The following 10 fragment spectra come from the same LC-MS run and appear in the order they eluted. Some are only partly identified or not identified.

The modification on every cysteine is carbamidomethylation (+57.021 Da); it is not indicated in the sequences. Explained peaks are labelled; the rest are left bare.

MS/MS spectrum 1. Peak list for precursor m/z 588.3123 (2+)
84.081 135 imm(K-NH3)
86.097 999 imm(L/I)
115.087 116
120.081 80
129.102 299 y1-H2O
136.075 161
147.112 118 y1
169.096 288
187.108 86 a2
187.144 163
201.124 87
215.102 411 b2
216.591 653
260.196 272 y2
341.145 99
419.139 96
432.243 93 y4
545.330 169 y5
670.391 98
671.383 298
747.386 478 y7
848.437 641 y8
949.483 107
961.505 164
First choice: VDLTSDIGDLK, probability 0.99
Modified residues: none | Precursor error: +1.6 ppm | Backbone bonds with an ion: 7 of 10 | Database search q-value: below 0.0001

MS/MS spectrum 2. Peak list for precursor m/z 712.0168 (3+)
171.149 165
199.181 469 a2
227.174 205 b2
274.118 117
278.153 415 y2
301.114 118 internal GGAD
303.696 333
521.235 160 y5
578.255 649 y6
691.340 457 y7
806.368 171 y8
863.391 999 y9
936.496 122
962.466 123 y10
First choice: IIAGTGTIGEDGSVGDIGGADMK, probability 0.90
Modified residues: none | Precursor error: +1.2 ppm | Backbone bonds with an ion: 8 of 22 | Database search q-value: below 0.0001

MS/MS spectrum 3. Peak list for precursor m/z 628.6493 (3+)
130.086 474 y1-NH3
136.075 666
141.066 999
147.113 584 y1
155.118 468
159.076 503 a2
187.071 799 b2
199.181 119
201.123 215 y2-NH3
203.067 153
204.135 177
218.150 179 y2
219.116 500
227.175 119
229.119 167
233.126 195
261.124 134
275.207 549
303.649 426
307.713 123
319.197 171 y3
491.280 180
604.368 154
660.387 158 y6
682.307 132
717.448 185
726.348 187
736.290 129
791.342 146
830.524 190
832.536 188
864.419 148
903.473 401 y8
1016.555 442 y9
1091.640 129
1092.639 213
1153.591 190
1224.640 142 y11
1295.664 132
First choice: ADSDSLAAHLDQLDLTAK, probability 0.90
Modified residues: none | Precursor error: -0.6 ppm | Backbone bonds with an ion: 8 of 17 | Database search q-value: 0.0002

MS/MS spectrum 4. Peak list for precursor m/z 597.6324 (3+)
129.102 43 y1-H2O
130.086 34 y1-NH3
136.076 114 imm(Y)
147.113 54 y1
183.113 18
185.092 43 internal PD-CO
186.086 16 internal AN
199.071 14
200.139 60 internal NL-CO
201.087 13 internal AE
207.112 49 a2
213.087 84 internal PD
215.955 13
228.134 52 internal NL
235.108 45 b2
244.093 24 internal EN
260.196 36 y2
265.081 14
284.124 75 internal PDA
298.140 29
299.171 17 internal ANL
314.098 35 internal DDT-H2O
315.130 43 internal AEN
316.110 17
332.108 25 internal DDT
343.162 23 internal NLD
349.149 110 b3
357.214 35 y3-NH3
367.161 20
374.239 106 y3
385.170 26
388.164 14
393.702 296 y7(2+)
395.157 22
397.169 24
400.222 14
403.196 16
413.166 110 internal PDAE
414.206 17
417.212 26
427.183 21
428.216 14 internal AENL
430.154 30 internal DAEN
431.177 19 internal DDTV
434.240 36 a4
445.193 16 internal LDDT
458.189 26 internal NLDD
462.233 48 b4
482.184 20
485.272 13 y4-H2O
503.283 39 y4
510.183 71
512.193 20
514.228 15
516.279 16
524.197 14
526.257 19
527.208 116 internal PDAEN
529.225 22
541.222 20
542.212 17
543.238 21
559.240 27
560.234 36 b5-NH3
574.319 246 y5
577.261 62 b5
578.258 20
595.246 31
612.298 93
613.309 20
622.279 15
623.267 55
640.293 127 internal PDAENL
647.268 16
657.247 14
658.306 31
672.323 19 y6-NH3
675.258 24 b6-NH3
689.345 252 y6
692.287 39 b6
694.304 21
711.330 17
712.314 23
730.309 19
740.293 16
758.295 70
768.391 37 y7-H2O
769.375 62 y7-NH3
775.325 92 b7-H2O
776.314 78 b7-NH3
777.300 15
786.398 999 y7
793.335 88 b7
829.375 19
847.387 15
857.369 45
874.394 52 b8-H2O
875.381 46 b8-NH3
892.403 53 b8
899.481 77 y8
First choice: YANLDDTVIPDAENLK, probability 0.99
Modified residues: none | Precursor error: +1.1 ppm | Backbone bonds with an ion: 14 of 15 | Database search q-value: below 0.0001

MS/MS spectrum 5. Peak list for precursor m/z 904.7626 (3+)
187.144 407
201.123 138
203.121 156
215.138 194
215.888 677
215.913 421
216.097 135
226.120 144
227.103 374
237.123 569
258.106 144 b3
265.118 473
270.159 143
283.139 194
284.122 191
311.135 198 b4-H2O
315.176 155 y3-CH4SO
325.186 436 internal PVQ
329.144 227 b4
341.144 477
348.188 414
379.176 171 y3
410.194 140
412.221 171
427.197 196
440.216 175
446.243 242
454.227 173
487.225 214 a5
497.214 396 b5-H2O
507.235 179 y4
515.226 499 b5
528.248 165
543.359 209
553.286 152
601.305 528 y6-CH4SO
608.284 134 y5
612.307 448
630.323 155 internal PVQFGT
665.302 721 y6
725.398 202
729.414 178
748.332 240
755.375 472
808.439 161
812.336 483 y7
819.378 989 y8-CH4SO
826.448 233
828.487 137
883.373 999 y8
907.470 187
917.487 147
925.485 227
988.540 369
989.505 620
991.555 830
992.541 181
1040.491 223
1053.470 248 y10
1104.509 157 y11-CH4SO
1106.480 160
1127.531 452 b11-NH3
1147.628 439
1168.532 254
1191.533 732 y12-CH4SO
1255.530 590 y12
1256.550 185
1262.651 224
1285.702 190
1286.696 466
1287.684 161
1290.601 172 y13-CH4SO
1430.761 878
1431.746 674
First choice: EAGAWPVQFGTITVSDGIAM(ox)GTQGM(ox)R, probability 0.90
Modified residues: oxidation on M20 and oxidation on M25 | Precursor error: -0.9 ppm | Backbone bonds with an ion: 11 of 25 | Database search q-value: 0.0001

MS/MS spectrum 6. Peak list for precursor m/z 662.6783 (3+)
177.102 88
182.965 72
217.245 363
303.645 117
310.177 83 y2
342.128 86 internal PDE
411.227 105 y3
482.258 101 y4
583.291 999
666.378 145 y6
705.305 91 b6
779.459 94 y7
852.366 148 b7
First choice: SPDEIYFVQQLALATYK, probability 0.90
Modified residues: none | Precursor error: -0.8 ppm | Backbone bonds with an ion: 7 of 16 | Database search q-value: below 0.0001

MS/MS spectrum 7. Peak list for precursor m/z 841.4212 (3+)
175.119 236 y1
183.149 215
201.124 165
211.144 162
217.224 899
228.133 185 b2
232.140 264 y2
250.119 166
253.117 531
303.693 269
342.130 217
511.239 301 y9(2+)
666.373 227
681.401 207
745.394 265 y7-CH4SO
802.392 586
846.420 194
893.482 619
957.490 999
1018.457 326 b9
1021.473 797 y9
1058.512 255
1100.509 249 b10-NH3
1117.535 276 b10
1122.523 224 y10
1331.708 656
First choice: INGGWLDFDVVIATPDM(ox)M(ox)AIVGR, probability 0.90
Modified residues: oxidation on M17 and oxidation on M18 | Precursor error: +2.9 ppm | Backbone bonds with an ion: 7 of 22 | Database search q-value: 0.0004

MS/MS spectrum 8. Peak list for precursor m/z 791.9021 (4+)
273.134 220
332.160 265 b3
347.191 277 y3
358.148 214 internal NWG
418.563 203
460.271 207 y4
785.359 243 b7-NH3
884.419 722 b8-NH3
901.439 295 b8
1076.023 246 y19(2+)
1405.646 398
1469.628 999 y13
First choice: SLMINWGVIPILTEKPASTDDM(ox)FEIAEK, probability 0.60

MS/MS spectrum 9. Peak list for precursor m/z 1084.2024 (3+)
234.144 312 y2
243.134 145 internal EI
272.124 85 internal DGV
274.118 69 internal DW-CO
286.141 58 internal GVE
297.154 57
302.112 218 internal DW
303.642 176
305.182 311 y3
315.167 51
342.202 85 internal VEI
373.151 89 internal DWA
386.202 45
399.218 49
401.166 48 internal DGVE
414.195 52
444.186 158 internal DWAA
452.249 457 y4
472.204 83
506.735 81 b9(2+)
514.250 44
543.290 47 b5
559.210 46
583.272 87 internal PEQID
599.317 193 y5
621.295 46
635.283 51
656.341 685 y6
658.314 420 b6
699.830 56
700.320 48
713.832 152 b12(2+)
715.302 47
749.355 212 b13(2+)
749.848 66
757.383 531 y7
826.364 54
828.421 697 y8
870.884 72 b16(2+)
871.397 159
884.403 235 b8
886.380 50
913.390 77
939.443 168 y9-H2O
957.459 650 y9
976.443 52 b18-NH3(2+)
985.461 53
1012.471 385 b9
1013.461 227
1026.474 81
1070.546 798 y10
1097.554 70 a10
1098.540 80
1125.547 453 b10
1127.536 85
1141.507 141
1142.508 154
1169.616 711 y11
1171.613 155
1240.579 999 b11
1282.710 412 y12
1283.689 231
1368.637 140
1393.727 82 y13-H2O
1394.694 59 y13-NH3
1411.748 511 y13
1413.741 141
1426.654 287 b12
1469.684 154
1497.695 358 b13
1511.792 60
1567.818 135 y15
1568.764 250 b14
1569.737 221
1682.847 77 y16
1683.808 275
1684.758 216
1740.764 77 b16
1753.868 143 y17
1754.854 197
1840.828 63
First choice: VSAERDPEQIDWAADGVEIVLEATGFFASK, probability 0.99
Modified residues: none | Precursor error: +0.7 ppm | Backbone bonds with an ion: 23 of 29 | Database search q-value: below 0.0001

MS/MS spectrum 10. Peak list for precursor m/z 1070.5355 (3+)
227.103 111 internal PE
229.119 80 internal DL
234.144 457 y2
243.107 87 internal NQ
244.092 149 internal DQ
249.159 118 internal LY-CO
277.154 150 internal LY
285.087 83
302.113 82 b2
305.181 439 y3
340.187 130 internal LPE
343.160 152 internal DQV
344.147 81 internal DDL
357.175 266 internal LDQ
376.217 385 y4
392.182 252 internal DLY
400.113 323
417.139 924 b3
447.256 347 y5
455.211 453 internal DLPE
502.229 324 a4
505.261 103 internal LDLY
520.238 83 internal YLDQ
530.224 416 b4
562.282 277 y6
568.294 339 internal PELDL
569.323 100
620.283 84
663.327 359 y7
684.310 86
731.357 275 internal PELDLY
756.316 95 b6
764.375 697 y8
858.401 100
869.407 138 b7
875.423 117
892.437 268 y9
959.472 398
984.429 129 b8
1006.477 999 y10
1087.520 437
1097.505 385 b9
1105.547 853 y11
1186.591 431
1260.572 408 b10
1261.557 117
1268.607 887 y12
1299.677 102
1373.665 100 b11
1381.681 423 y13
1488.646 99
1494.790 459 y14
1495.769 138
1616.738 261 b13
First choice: WDDLPELDLYLDQVLLYVNQTTDAAASK, probability 0.99
Modified residues: none | Precursor error: +1.0 ppm | Backbone bonds with an ion: 23 of 27 | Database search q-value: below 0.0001

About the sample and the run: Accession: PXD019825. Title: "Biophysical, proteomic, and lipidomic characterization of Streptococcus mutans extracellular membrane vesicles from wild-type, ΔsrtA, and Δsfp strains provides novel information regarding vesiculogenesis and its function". Derived from Streptococcus mutans serotype C. Streptococcus mutans wild type and deletion mutants of sortase A and the 4'-phosphopantetheinyl transferase Sfp were compared. These runs are the proteomes of cytoplasmic membrane preparations from each strain. The design tests how the gene deletions change the membrane proteome. Recorded for this sample: material: cytoplasmic membrane; medium: Terleckyj defined medium; genotype: sfp deletion. The protein sample was treated with trypsin for digestion. Measurements were performed with Q Exactive HF as the instrument.